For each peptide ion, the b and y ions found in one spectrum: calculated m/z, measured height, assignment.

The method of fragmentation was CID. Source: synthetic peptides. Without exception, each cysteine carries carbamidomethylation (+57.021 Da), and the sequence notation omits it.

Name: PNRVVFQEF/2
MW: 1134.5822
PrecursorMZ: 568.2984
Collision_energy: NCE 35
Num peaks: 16
166.086 4 y1
212.103 1 b2
295.129 5 y2
357.208 2 b6^2
368.204 11 b3
421.238 16 b7^2
423.187 7 y3
467.272 22 b4
485.759 100 b8^2
669.324 4 y5
713.409 39 b6
768.393 3 y6
841.468 48 b7
924.494 3 y7
970.510 13 b8
1038.537 2 y8

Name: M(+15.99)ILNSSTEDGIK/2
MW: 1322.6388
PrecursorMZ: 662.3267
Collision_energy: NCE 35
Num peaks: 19
260.197 1 y2
261.127 37 b2
317.218 9 y3
374.211 48 b3
375.187 10 y7^2
432.245 8 y4
488.254 16 b4
561.288 6 y5
575.286 13 b5
588.809 1 y11^2
749.368 29 y7
836.400 49 y8
892.408 2 b8
950.443 100 y9
1007.435 6 b9
1063.527 100 y10
1064.456 58 b10
1176.611 2 y11
1177.541 9 b11

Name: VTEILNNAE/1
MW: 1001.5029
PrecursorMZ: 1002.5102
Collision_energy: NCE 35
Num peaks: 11
330.166 1 b3
443.250 9 b4
447.183 12 y4
556.334 16 b5
560.267 31 y5
670.377 19 b6
673.352 18 y6
784.420 39 b7
802.394 12 y7
855.457 100 b8
903.442 1 y8

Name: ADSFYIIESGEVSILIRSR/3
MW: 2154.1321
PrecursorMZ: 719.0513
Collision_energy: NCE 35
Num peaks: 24
274.103 2 b3
421.172 3 b4
422.772 1 y7^2
472.306 2 y8^2
531.336 1 y4
536.827 2 y9^2
565.338 16 y10^2
584.235 15 b5
608.854 25 y11^2
644.420 2 y5
673.375 39 y12^2
697.319 22 b6
729.917 88 y13^2
786.459 97 y14^2
810.403 6 b7
844.536 1 y7
867.991 100 y15^2
939.446 4 b8
941.525 21 y16^2
943.605 1 y8
947.501 12 b17^2
985.041 33 y17^2
1026.478 3 b9
1042.555 2 y18^2

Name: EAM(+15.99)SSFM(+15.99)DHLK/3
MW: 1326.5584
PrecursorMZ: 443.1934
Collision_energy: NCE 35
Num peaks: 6
330.163 47 y5^2
403.697 17 y6^2
435.154 3 b4
447.213 14 y7^2
490.729 100 y8^2
564.247 14 y9^2